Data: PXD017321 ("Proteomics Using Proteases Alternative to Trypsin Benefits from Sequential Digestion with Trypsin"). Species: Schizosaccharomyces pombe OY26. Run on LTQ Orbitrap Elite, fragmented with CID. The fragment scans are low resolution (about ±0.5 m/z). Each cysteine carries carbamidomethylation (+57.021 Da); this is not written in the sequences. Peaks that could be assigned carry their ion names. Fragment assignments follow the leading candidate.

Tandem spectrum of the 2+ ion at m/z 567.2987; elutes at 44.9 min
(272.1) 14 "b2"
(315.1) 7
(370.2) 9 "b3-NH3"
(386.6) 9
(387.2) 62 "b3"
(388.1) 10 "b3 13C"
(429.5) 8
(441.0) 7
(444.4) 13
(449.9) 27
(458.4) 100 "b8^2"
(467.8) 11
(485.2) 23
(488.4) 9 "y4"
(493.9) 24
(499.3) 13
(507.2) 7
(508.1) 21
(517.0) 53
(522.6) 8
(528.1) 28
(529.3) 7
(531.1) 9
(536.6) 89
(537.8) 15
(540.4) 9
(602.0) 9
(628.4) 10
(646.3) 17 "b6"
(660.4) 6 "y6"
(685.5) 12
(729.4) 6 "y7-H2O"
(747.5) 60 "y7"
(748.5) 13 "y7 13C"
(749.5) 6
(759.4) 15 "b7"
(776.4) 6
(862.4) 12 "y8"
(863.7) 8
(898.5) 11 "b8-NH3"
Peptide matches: {"RDDSATLRVT": 0.99}
Modified residues: none; Elemental formula: C45H80N16O18; Theoretical neutral mass: 1132.5836 Da; Precursor mass error: -0.7 ppm; Matched intensity: 44%; Cleavages seen: 6 of 9; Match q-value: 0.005; From protein: Eukaryotic translation initiation factor 3 subunit G (tif35, P78795); Measured neutral mass: 1132.583 Da; Specificity: one end was not made by the enzyme